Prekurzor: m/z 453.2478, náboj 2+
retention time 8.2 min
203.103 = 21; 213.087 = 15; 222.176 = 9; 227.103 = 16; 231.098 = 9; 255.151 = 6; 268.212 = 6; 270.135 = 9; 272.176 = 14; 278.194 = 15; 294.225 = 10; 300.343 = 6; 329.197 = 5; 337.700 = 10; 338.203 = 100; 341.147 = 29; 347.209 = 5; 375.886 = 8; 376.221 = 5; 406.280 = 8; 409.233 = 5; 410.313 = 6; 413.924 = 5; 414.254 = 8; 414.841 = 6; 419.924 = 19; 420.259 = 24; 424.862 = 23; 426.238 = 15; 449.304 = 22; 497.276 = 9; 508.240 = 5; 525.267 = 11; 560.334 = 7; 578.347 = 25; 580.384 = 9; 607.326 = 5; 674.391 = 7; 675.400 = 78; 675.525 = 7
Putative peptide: ETPENLAK(+4) (confidence 98%)
Modified residues: a SILAC label on K8 | Calculated mass: 904.4804 Da | Error: +0.7 ppm | Matched intensity: 57% | Backbone bonds with an ion: 4 of 7 | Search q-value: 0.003 | Organism: Homo sapiens | Measured neutral mass: 904.481 Da
Peak identities:
| m/z | ion |
|---|---|
| 338.203 | y6++ |
| 675.400 | y6+ |
| 341.147 | int PEN |
| 578.347 | y5+ |
| 449.304 | y4+ |
| 203.103 | a2+ |
| 227.103 | int PE |
| 213.087 | b2-H2O+ |
| 525.267 | int PENLA |
| 222.176 | y2+ |
| 231.098 | b2+ |
| 560.334 | y5-H2O+ |
| 329.197 | y6-H2O++ |

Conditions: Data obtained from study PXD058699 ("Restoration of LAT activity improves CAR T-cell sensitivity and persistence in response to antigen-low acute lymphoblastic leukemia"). Source species: Homo sapiens. Conditions of this sample: strain: Jurkat (CD22BBz CAR clone) co-incubated with NALM6; material: cells; time: 15 min co-incubation; extract: phosphopeptides (TiO2 and Fe-NTA enrichment); fraction: high pH fraction 6. Proteins were digested with trypsin. Recorded with HCD fragmentation (instrument: Q Exactive HF-X).